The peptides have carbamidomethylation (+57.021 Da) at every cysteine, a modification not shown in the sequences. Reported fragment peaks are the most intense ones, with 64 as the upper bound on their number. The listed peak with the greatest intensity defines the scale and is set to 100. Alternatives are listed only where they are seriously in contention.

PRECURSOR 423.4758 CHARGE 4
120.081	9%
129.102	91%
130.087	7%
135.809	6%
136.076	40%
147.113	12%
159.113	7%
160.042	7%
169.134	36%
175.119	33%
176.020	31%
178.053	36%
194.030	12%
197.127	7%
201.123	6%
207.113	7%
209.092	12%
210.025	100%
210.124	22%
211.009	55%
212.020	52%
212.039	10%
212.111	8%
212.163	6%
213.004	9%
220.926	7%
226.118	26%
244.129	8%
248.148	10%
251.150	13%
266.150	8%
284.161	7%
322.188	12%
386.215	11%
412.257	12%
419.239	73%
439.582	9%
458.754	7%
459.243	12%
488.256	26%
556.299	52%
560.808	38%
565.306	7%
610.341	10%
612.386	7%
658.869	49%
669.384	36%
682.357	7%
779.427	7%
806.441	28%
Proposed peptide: MDKPVSVQHLHPFR (prob. 0.99)
Modifications: none
Intensity explained: 37%
Observed mass: 1689.874 Da
Stretches of unproven order: M1-K3, S6-Q8
Identified fragments: Imm-F at 120.081; y1 at 175.119; y3(2+) at 210.124; int PVS-18 at 266.150; int PVS at 284.161; y2 at 322.188; int KPVS at 412.257; y3 at 419.239; y11(3+) at 439.582; y7-17(2+) at 459.243; y4 at 556.299; y9(2+) at 560.808; y10(2+) at 610.341; y11(2+) at 658.869; y5 at 669.384; y6 at 806.441

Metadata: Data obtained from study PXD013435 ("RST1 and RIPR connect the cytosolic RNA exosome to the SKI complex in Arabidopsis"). Sampled organism(s): Arabidopsis thaliana. The sample: strain: Col-0; material: flower buds. Proteins were proteolysed with trypsin. Note that the instrument was Q Exactive.